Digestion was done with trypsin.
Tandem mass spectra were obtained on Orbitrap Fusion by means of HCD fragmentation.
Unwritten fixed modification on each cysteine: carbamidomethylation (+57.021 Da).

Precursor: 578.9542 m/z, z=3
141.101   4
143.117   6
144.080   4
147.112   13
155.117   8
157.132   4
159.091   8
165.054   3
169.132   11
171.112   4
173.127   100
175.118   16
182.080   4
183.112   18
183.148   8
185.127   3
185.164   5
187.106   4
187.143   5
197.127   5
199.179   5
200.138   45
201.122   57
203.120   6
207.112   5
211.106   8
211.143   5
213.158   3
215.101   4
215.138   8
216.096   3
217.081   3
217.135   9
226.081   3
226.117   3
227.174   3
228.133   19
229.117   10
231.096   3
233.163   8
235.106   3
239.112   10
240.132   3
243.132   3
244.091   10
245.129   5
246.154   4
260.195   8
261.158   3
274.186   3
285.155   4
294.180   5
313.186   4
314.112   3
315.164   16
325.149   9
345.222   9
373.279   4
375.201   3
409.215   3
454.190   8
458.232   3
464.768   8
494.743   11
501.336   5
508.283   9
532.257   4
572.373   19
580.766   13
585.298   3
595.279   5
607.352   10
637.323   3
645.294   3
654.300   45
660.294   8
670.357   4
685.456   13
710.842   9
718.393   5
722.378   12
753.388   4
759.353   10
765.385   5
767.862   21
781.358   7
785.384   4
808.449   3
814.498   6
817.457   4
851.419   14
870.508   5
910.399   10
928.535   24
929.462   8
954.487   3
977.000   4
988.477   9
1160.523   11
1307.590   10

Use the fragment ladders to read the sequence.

Precursor neutral mass is 1733.841 Da (m/z 578.9542, charge state 3+).

Starting from water plus a proton (19.018), the y series reads from the C-terminus:
y1 175.118: +156.100 = R
y2 274.186: +99.068 = V
y3 345.222: +71.036 = A
y4 508.283: +163.061 = Y
y5 607.352: +99.069 = V
y6 722.378: +115.026 = D
y7 851.419: +129.041 = E
y8 988.477: +137.058 = H
y10 1160.523: +172.046 = a gap that could be D + G
y11 1307.590: +147.067 = F
Spacing between the final y ion and MH+: 427.26 = an unresolved gap

b ions: N-terminus first, starting mass one proton (1.007):
b2 201.122: +200.115 = a gap that could be L/I + S, or T + V
b3 315.164: +114.042 = N

Between the cleavages of b 315.164 and y 1307.590, by the precursor mass: 113.10 = L/I

Together the steps give [gap 200.115]NLF[gap 172.046]HEDVYAVR, with each open stretch written as its mass. Mass does not tell L from I, so L stands for either.

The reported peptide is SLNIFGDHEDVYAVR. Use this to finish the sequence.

- SL: calculated 200.116, observed 200.115
- GD: calculated 172.048, observed 172.046
Whole peptide: calculated 1733.837 Da, measured 1733.841.

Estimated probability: 99%
Identified fragments: 173.127 a2, 201.122 b2, 200.138 internal-LN-CO, 654.300 y11 2+, 767.862 y13 2+, 228.133 internal-LN, 183.112 b2-H2O, 175.118 y1, 315.164 b3, 851.419 y7, 580.766 y10 2+, 722.378 y6, 494.743 y8 2+, 1160.523 y10, 759.353 y13-NH3 2+, 607.352 y5, 1307.590 y11, 345.222 y3, 508.283 y4, 988.477 y8, 710.842 y12 2+, 233.163 internal-IF-CO, 143.117 internal-AV-CO, 207.112 internal-YA-CO, 187.106 internal-DV-CO, 171.112 internal-AV, 215.101 internal-DV, 645.294 y11-H2O 2+, 235.106 internal-YA, 261.158 internal-IF, 375.201 internal-NIF, 274.186 y2
Further peaks fit a co-eluting peptide: EVNELAQILK [z=2] - 147.112 y1, 229.117 b2, 260.195 y2, 373.279 y3, 501.336 y4, 572.373 y5, 685.456 y6, 814.498 y7, 928.535 y8